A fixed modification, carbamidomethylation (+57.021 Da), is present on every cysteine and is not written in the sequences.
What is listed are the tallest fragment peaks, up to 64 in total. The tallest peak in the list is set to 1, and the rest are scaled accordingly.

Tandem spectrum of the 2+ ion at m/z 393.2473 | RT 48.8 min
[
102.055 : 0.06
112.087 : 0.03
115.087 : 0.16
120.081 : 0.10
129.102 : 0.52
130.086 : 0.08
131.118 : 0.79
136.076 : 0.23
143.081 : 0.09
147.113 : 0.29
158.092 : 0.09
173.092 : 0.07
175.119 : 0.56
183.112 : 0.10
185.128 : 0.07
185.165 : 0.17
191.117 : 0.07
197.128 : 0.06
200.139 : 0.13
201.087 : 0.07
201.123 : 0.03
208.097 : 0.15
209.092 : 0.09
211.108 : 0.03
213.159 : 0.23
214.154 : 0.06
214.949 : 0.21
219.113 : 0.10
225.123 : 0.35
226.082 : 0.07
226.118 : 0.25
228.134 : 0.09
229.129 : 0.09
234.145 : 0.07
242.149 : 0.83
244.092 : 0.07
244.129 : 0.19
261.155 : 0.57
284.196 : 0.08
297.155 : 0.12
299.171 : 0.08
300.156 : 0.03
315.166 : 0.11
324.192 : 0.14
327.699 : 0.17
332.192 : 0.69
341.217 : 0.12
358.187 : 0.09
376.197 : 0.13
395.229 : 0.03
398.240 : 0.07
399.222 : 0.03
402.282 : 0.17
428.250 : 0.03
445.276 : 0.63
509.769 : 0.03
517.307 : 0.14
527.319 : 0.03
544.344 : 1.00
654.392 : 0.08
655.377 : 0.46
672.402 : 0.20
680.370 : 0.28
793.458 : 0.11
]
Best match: LQVIANK - very strong
Modified residues: none | Calculated monoisotopic mass: 784.4807 Da | Bonds covered: 6 of 6 | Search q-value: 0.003 | Source protein: Outer membrane efflux protein (NAMH_1440, B9L644) | Position in protein: 151-157 | Stretches of unproven order: none
Annotation: y(5) (544.344); b(2) (242.149); y(3) (332.192); y(4) (445.276); y(2) (261.155); y(1)-H2O (129.102); y(6)-NH3 (655.377); b(2)-NH3 (225.123); y(1) (147.113); VI internal (213.159); y(6) (672.402); y(2)-NH3 (244.129); VI-CO internal (185.165); b(3)-NH3 (324.192); QV-CO internal (200.139); b(3) (341.217); y(3)-NH3 (315.166); QV internal (228.134); y(1)-NH3 (130.086); IAN internal (299.171); VIA internal (284.196); IA internal (185.128); VIAN internal (398.240); a(2) (214.154); y(5)-NH3 (527.319); y(4)-NH3 (428.250)

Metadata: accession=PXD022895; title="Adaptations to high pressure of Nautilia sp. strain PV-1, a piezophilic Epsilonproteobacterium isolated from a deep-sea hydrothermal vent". Sample organism: Nautilia sp. PV-1. Cells lysed in Laemmli buffer with sonication and urea, SDS-PAGE gel bands trypsin-digested, peptides desalted on a precolumn and separated on a 75 µm nano column; label-free spectral counting on Q Exactive HF with nanoelectrospray. Cleaved with trypsin. Recorded on Q Exactive HF.